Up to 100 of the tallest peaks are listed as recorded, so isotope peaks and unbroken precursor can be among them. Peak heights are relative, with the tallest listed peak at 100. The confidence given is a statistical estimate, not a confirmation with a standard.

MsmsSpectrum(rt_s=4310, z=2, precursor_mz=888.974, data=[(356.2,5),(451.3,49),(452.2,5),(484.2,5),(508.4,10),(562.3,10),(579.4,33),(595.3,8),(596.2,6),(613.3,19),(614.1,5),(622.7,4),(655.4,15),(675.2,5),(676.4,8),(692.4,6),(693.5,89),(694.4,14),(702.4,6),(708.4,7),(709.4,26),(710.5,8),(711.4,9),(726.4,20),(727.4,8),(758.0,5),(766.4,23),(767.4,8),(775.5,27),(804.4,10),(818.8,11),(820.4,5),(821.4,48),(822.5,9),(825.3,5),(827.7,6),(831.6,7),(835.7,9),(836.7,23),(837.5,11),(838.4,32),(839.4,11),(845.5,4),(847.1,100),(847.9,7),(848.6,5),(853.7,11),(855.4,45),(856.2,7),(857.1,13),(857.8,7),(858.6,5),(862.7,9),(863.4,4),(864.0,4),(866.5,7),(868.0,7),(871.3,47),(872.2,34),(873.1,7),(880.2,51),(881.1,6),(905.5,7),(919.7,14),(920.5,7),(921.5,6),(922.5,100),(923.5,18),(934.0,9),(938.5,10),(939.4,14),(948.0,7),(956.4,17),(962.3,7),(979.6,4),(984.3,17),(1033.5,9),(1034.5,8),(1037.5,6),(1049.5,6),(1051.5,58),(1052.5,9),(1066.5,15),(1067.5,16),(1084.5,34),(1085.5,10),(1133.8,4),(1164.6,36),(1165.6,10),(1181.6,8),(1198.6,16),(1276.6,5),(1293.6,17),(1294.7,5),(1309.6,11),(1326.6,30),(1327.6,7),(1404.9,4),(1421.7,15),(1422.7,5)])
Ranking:
1. NLQQELETQNQK[TMTpro] 0.99
Modifications: a TMTpro tag on K12 | Elemental formula: C68[13C]7H126N20[15N]2O27 | Cleavages seen: 10 of 11 | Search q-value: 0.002 | Protein's organism: Homo sapiens | Neutral mass: 1775.933 Da | Order taken from the database: N1-L2
Matched peaks: 356.2 -> b3+, 451.3 -> y1+, 452.2 -> y1+ M+1, 484.2 -> b4+, 562.3 -> y2-NH3+, 579.4 -> y2+, 595.3 -> b5-H2O+, 613.3 -> b5+, 614.1 -> b5+ M+1, 676.4 -> y3-NH3+, 693.5 -> y3+, 694.4 -> y3+ M+1, 708.4 -> b6-H2O+, 709.4 -> b6-NH3+, 710.5 -> b6-NH3+ M+1, 711.4 -> y9++, 726.4 -> b6+, 727.4 -> b6+ M+1, 775.5 -> y10++, 804.4 -> y4-NH3+, 821.4 -> y4+, 822.5 -> y4+ M+1, 838.4 -> b7-NH3+, 839.4 -> b7-NH3+ M+1, 855.4 -> b7+, 856.2 -> b7+ M+1, 880.2 -> parent-H2O++, 905.5 -> y5-NH3+, 922.5 -> y5+, 923.5 -> y5+ M+1, 938.5 -> b8-H2O+, 939.4 -> b8-NH3+, 956.4 -> b8+, 1033.5 -> y6-H2O+, 1051.5 -> y6+, 1052.5 -> y6+ M+1, 1066.5 -> b9-H2O+, 1067.5 -> b9-NH3+, 1084.5 -> b9+, 1085.5 -> b9+ M+1, 1164.6 -> y7+, 1165.6 -> y7+ M+1, 1181.6 -> b10-NH3+, 1198.6 -> b10+, 1276.6 -> y8-NH3+, 1293.6 -> y8+, 1294.7 -> y8+ M+1, 1309.6 -> b11-NH3+, 1326.6 -> b11+, 1327.6 -> b11+ M+1, 1421.7 -> y9+, 1422.7 -> y9+ M+1

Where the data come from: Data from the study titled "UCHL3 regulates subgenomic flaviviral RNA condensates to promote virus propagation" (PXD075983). The sample was obtained from Homo sapiens. Digest: trypsin. The instrument in this experiment was Q Exactive HF; ions were fragmented by CID. MS2 resolution: low (0.5 m/z tolerance).